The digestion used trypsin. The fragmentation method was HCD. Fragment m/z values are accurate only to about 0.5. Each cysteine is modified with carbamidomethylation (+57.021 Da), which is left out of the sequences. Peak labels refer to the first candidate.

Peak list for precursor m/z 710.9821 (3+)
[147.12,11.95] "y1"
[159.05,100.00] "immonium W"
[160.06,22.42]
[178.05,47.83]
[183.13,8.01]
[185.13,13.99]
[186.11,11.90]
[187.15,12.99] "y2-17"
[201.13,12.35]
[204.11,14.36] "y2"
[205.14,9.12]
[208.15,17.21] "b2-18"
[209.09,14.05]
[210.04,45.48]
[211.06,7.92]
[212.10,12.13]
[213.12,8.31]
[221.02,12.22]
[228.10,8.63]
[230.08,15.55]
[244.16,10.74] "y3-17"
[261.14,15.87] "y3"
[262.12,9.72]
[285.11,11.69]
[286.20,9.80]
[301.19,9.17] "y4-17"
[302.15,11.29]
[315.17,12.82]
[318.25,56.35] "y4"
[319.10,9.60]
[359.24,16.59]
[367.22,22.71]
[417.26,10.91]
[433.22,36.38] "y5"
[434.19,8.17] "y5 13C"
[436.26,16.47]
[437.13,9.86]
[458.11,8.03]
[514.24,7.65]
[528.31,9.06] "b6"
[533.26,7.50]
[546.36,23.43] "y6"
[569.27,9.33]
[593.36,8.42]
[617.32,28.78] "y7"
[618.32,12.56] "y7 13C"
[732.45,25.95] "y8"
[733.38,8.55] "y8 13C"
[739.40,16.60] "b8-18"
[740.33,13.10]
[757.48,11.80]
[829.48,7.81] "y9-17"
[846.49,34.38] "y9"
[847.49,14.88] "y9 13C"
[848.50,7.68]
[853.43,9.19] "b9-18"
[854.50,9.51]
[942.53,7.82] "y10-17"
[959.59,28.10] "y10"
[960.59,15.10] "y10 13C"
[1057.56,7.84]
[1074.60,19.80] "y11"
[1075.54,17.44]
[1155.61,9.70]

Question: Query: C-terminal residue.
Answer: Lysine (K).

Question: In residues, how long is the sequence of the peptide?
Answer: 21 amino acid residues.

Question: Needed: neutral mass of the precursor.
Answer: Subtract 1.00728 from the m/z and multiply the result by 3: 2129.924 Da.

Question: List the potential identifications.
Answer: QPGTSGNDNWDLNDALDGGGK
Assignment confidence: 99%
Other contenders: none

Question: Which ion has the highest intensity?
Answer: m/z 159.05, ion immonium W, the immonium ion of tryptophan.